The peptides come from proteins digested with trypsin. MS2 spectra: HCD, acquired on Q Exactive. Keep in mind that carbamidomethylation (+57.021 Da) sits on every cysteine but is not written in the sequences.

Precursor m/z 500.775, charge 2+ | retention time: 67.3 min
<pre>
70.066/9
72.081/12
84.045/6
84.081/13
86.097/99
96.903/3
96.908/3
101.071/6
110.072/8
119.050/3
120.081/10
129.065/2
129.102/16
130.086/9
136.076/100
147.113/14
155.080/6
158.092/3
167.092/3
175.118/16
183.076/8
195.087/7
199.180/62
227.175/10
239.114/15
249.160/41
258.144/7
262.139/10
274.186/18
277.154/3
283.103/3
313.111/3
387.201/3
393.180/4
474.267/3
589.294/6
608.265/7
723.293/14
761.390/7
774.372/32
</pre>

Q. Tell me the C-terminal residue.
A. R = arginine.

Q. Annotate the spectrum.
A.
175.12	y1
274.19	y2
474.27	y4
589.29	y5
774.37	y7
227.18	b2
158.09	y1-17
199.18	a2
72.08	immonium V
84.05	immonium E-18
86.10	immonium L/I
101.07	immonium Q

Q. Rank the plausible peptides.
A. LIGQDEAVR, very high, 98%

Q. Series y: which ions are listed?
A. y1, y2, y4, y5 and y7.

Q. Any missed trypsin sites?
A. None were missed.

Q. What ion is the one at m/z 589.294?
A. Peak m/z 589.294 -> y5: the last 5 residues (DEAVR), charge 1+.

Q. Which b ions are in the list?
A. b2.